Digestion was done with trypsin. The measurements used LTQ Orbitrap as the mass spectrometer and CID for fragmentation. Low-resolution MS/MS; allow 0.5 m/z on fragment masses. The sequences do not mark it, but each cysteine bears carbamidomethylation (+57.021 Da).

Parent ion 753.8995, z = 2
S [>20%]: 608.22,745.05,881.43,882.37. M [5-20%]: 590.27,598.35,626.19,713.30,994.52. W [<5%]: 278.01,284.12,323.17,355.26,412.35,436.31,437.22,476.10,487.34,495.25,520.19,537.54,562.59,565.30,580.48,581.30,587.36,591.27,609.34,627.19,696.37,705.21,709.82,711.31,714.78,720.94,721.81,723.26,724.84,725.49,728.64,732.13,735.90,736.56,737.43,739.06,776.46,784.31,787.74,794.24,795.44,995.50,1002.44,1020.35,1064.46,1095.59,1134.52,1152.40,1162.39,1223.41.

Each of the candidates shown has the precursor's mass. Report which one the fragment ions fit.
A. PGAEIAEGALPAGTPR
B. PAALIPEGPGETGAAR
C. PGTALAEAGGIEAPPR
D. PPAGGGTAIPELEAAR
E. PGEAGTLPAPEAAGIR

Choice E, PGEAGTLPAPEAAGIR. Matches (b and y ions) = 8 for A, 1 for B, 5 for C, 4 for D and 17 for E.

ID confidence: very high
Assigned peaks:
881.43 → y9
608.22 → b7-18
882.37 → y9 iso1
745.05 → prec-18^2+
626.19 → b7
994.52 → y10
713.30 → y7
609.34 → b7-18 iso1
995.50 → y10 iso1
495.25 → b6-18
355.26 → b4
794.24 → b9
1095.59 → y11
776.46 → b9-18
1020.35 → b11
627.19 → b7 iso1
284.12 → b3
487.34 → y5
795.44 → b9 iso1